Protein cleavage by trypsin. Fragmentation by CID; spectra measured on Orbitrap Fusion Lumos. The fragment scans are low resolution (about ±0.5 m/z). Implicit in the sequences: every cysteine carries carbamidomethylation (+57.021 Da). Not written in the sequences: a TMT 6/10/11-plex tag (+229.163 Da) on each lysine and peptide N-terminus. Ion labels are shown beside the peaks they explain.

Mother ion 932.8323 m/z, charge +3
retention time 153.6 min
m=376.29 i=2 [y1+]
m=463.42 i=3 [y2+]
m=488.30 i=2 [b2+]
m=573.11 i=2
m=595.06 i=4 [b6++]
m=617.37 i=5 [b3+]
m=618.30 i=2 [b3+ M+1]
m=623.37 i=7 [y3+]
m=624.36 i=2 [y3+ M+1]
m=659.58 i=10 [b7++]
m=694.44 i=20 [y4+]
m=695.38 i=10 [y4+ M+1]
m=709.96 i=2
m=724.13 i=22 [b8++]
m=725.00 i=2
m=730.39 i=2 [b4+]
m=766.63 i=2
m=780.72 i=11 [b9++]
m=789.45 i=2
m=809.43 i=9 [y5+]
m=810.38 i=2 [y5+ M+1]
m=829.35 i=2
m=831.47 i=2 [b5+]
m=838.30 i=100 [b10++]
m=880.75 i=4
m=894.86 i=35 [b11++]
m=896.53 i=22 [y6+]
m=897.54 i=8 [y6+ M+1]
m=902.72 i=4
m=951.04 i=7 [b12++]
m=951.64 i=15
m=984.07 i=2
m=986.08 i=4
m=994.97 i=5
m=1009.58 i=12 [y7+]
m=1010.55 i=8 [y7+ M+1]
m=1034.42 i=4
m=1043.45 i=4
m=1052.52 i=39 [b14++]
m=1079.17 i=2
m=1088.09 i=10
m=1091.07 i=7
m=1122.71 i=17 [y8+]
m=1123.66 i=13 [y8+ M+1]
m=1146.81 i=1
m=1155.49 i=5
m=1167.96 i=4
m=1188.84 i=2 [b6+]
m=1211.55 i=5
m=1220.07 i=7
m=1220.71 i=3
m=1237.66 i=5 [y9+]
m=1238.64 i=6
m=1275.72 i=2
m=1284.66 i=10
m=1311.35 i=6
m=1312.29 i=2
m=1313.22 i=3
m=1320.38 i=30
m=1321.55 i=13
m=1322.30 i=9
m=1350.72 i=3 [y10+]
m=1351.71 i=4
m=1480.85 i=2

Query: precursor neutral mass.
In daltons, 2795.475, from (m/z − 1.00728) × 3.

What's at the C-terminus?
Lysine (K).

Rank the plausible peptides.
EEEITKEEIDILSDACSK
Probability: 0.99